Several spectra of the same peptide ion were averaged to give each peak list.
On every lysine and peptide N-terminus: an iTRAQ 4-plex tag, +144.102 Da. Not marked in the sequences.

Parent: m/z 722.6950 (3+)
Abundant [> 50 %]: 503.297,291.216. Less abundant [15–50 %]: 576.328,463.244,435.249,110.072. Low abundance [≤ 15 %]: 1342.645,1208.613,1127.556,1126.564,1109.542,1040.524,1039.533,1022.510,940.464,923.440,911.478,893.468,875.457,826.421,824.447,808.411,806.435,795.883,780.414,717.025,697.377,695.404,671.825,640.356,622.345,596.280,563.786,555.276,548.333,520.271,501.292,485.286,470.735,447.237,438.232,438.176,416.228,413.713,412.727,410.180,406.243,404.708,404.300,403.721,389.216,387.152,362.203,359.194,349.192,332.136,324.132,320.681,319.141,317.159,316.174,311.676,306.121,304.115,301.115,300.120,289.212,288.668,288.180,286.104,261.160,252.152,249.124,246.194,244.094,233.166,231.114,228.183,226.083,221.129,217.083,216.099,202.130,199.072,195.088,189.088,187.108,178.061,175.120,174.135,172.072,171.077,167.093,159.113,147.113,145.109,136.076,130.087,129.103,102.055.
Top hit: GNFLFTSESVNEGHPDK
How sure: firm
Could also be: nothing close
Elemental formula: C90[13C]6H144N24[15N]2O31; Calculated mass: 2165.0633 Da; Explained intensity: 86%; Cleavages seen: 15 of 16
Peak labels: y1+ +K at 291.22, y2+ +D at 406.24, y3+ +P at 503.30, y3++ at 252.15, y4+ +H at 640.36, y4++ at 320.68, y5+ +G at 697.38, y5++ at 349.19, y6+ +E at 826.42, y6++ at 413.71, y7+ +N at 940.46, y7++ at 470.74, y8+ +V at 1039.53, y8++ at 520.27, y9+ +S at 1126.56, y9++ at 563.79, y11+ +SE at 1342.65, y11++ at 671.83, y13++ +FT at 795.88, b1+ +G at 202.13, b2+ +N at 316.17, b3+ +F at 463.24, b4+ +L at 576.33, b6+ +FT at 824.45, b7+ +S at 911.48, b8+ +E at 1040.52, b9+ +S at 1127.56, y2-NH3+ at 389.22, y3-H2O+ at 485.29, y4-H2O+ at 622.35, y4-H2O++ at 311.68, y6-H2O+ at 808.41, y6-H2O++ at 404.71, y7-NH3+ at 923.44, y9-NH3++ at 555.28, b6-H2O+ at 806.44, b7-H2O+ at 893.47, b8-H2O+ at 1022.51, b9-H2O+ at 1109.54, b10-H2O+ at 1208.61, a1+ at 174.14, a2+ at 288.18, a3+ at 435.25, a4+ at 548.33, precursor-NH3+++ at 717.03, SV-CO internal at 159.11, GH-CO internal at 167.09, TS-H2O internal at 171.08, SV internal at 187.11, TS internal at 189.09, GH internal at 195.09, SE-H2O internal at 199.07, NE-CO internal at 216.10, SE internal at 217.08, FT-CO internal at 221.13, NE-H2O internal at 226.08, FT-H2O internal at 231.11, FL-CO internal at 233.17, NE internal at 244.09, FT internal at 249.12, FL internal at 261.16, SES-H2O internal at 286.10, NEG internal at 301.12, SES internal at 304.12, EGH-H2O internal at 306.12, EGH internal at 324.13, LFT internal at 362.20, NEGH internal at 438.18, E immonium at 102.06, H immonium at 110.07, intact tag at 145.11

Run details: Origin (species): Plasmodium falciparum. Spectra were acquired by HCD fragmentation.